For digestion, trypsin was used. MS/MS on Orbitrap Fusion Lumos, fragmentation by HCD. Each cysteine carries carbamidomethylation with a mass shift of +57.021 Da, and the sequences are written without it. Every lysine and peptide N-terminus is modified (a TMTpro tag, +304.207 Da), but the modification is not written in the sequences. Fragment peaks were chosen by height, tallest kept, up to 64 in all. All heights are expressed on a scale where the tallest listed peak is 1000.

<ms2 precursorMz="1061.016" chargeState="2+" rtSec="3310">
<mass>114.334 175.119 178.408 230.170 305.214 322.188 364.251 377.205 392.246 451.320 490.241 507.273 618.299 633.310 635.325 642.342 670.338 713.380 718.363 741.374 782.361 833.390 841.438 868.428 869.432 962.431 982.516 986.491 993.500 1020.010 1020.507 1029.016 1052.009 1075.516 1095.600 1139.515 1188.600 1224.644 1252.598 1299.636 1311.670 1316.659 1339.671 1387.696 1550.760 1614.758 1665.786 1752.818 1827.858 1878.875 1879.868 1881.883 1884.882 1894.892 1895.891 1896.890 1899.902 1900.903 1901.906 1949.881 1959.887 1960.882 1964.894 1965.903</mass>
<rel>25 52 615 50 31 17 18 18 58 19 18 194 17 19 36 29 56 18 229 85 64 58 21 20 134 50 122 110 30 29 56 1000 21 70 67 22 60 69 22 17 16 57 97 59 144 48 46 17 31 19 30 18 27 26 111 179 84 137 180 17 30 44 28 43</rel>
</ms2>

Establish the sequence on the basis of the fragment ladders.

The neutral mass calculated from the precursor m/z 1061.016 and charge 2+ is 2120.017 Da.

y ladder as read from the C-terminus, with water plus a proton (19.018) as the base:
y1 175.119: +156.101 = R
y2 322.188: +147.069 = F
y 635.325: +313.137 = an unresolved gap
y 782.361: +147.036 = M(+15.99)
y 1139.515: +357.154 = an unresolved gap
y 1252.598: +113.083 = L/I
The whole peptide (MH+) lies 868.43 above the last y ion, matching an unresolved gap

Take a proton (1.007) as the start and read the b series from the N-terminus:
b1 392.246: +391.239 = S with the terminal +304.21
b2 507.273: +115.027 = D
b3 670.338: +163.065 = Y
b4 741.374: +71.036 = A
b5 869.432: +128.058 = Q
b6 982.516: +113.084 = L/I
b7 1095.600: +113.084 = L/I
b8 1224.644: +129.044 = E
b9 1339.671: +115.027 = D
b11 1614.758: +275.087 = possibly M(+15.99) + Q

Joining the ladders at b 1614.758 and y 635.325: 128.05 = Q
Joining the ladders at b 1614.758 and y 322.188: 185.09 = possibly A + N, or G + Q

What the steps support is SDYAQLLEDM(+15.99)Q{185.09}FR; they leave the rest open. Mass does not tell L from I, so L stands for either.

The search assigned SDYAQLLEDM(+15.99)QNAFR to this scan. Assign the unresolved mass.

185.09 = NA (calculated 185.080)
Peptide mass: 2120.017 Da (calculated).

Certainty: secure, 99%
Peak annotations: prec-CH4SO++ = 1029.016, y(6)-CH4SO = 718.363, b(2) = 507.273, y(13)-CH4SO = 1550.760, b(5) = 869.432, b(6) = 982.516, b(9) = 1339.671, b(4) = 741.374, y(9)-CH4SO = 1075.516, b(8) = 1224.644, b(7) = 1095.600, y(6) = 782.361, y(10)-CH4SO = 1188.600, y(12)-CH4SO = 1387.696, b(1) = 392.246, y(7)-CH4SO = 833.390, y(11)-CH4SO = 1316.659, b(3) = 670.338, y(1) = 175.119, y(8)-CH4SO = 962.431, b(11) = 1614.758, y(14)-CH4SO = 1665.786, y(5) = 635.325, tag ion = 305.214, a(3) = 642.342, y(9) = 1139.515, y(10) = 1252.598, a(5) = 841.438, prec-H2O++ = 1052.009, a(1) = 364.251, a(4) = 713.380, y(4)-NH3 = 490.241, y(5)-NH3 = 618.299, y(2) = 322.188, a(9) = 1311.670